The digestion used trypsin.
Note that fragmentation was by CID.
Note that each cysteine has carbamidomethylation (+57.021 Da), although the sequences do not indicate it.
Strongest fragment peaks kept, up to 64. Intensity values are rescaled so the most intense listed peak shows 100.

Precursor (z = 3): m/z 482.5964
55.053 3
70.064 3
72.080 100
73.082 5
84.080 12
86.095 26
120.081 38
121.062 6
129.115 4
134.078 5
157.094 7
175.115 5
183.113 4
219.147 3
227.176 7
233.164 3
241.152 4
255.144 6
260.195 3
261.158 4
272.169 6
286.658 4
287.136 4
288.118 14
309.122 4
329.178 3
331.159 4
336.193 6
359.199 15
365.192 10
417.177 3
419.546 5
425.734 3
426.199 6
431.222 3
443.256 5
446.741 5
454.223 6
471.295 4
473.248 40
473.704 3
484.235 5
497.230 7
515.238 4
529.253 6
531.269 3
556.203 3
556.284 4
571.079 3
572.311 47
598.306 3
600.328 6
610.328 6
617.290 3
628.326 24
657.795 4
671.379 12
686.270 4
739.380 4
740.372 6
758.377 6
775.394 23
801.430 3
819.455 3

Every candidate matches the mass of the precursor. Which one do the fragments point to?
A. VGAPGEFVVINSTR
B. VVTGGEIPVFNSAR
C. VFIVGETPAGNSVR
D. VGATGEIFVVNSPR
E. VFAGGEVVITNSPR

Chosen: D (VGATGEIFVVNSPR). Ion matches (b and y): 1 for A, 0 for B, 2 for C, 12 for D and 5 for E.

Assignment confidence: 0.99
Peaks accounted for: [(70.064, "immonium P"), (72.080, "immonium V"), (86.095, "immonium L/I"), (120.081, "immonium F"), (157.094, "b2"), (175.115, "y1"), (233.164, "int(IF-CO)"), (255.144, "y2-NH3"), (261.158, "int(IF)"), (272.169, "y2"), (286.658, "y5^2+"), (288.118, "int(TGE)"), (329.178, "b4"), (336.193, "y6^2+"), (359.199, "y3"), (473.248, "y4"), (497.230, "b6-H2O"), (515.238, "b6"), (572.311, "y5"), (600.328, "a7"), (628.326, "b7"), (671.379, "y6"), (775.394, "b8"), (801.430, "y7-NH3")]